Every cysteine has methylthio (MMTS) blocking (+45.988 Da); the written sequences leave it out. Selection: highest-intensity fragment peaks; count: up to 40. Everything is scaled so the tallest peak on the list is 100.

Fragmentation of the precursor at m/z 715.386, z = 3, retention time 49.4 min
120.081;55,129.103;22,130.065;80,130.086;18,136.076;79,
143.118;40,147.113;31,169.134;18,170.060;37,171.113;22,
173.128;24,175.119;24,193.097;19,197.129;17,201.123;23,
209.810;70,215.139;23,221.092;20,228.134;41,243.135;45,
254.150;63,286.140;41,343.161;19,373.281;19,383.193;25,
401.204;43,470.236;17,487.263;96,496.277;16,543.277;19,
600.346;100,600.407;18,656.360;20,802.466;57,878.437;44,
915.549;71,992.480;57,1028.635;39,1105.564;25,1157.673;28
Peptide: GIDVQQVSLVINYDLPTNR
Conf.: very likely
Modified residues: none
Elemental formula: C94H154N26O31
Monoisotopic mass: 2143.1273 Da
Ion assignments:
600.346  y5
487.263  y4
136.076  immonium Y
992.480  y8
878.437  y7
286.140  b3
143.118  a2
1105.564  y9
175.119  y1
171.113  b2
343.161  int(DVQ)
470.236  y4-17

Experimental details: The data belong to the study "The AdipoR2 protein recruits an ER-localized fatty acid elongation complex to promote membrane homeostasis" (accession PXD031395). Species listed for the study: Caenorhabditis elegans and Homo sapiens. Recorded for this sample: strain: HEK293; material: cells; extract: anti-HA immunoprecipitate; method: Q Exactive HF, HCD. Digested with trypsin. Fragmentation = HCD.